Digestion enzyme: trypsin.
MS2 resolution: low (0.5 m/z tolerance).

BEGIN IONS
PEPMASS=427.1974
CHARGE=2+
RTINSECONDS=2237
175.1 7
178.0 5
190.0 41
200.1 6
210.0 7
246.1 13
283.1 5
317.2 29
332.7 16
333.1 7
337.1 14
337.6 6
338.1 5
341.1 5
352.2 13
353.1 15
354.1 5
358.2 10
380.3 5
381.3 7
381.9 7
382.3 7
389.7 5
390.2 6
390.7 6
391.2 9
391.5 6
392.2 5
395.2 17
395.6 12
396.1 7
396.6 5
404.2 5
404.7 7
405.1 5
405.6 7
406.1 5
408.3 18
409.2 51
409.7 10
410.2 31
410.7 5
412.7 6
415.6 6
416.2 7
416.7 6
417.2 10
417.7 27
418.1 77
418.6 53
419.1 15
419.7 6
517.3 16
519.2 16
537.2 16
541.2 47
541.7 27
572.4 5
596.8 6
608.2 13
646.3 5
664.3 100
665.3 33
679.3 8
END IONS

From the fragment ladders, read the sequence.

The precursor ion (m/z 427.1974, charge 2+) has a neutral mass of 852.380 Da.

y series, C-terminal end first, starting from the mass of water plus a proton (19.018):
y1 175.1: +156.1 = R
y2 246.1: +71.0 = A
y3 317.2: +71.1 = A
y5 517.3: +200.1 = a gap consistent with A + E, or C + P, or L/I + S, or T + V
y6 664.3: +147.0 = a gap consistent with F, or M(+15.99)
Going from the last y ion to the whole peptide (MH+): 189.1 = a stretch that the mass alone does not identify

Start at 1.007 (a proton) and follow the b series from the N-terminus:
b ion 190.0: +189.0 = a stretch that the mass alone does not identify
b ion 337.1: +147.1 = a gap consistent with F, or M(+15.99)
b ion 537.2: +200.1 = a gap consistent with A + E, or C + P, or L/I + S, or T + V
b ion 608.2: +71.0 = A
b ion 679.3: +71.1 = A
Between the last b ion and the whole peptide (MH+ - H2O): 156.1 = R

Reading, N- to C-terminus: (189.0 Da)(147.1 Da)(200.1 Da)AAR (unresolved stretches are given as masses).

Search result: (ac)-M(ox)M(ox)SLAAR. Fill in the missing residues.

(ac)-M(ox) weighs 189.046, for the gap of 189.0.
M(ox) weighs 147.035, for the gap of 147.1.
SL weighs 200.116, for the gap of 200.1.
Calculated mass 852.383 Da; observed 852.380 Da.

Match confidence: highly likely
Peak assignments:
mz,ion
175.1,y1+
190.0,b1+
246.1,y2+
317.2,y3+
332.7,y6++
337.1,b2+
406.1,b3-H2O+
418.1,prec-H2O++
517.3,y5+
519.2,b4-H2O+
537.2,b4+
608.2,b5+
646.3,y6-H2O+
664.3,y6+
665.3,y6+ M+1
679.3,b6+